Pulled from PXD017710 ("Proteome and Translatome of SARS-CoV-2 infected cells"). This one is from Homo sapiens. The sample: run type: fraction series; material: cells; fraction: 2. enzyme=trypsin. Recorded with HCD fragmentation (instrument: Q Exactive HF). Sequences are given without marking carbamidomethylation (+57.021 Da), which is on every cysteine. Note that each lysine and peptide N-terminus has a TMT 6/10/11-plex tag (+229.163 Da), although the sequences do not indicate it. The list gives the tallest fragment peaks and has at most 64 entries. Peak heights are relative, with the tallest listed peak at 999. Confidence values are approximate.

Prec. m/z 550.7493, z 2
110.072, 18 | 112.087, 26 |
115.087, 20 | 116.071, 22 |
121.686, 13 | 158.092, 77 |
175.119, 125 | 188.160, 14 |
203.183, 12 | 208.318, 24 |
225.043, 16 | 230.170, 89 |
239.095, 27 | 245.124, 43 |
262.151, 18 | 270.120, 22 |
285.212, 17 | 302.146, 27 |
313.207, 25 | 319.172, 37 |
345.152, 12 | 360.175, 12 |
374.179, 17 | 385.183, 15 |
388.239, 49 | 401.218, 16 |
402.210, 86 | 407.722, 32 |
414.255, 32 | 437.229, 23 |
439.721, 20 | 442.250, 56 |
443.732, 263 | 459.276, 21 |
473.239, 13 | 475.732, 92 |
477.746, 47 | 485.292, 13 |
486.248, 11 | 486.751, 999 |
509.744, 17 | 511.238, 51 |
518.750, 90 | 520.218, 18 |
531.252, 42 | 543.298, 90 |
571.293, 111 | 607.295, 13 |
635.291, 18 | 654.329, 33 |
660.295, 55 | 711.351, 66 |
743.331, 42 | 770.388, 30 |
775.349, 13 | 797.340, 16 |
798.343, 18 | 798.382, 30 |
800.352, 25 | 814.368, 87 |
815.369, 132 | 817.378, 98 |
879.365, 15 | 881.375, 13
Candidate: M(ox)EEM(ox)GSR
Est. probability: 0.90
Calculated monoisotopic mass: 1099.4841 Da
Precursor error: -0.0 ppm
Bonds covered: 4 of 6
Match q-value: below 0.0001
Source protein: Apolipoprotein E (APOE, P02649)
Residues: 236-242
Species: Homo sapiens
Matched peaks: 112.087: imm(R-NH3) | 158.092: y1-NH3 | 175.119: y1 | 230.170: cleaved tag | 245.124: y2-NH3 | 262.151: y2 | 302.146: y3-NH3 | 319.172: y3 | 402.210: y4-CH4SO | 442.250: b2-CH4SO | 518.750: precursor-CH4SO++ | 531.252: y5-CH4SO | 571.293: b3-CH4SO | 607.295: a3 | 635.291: b3 | 660.295: y6-CH4SO | 775.349: b5-CH4SO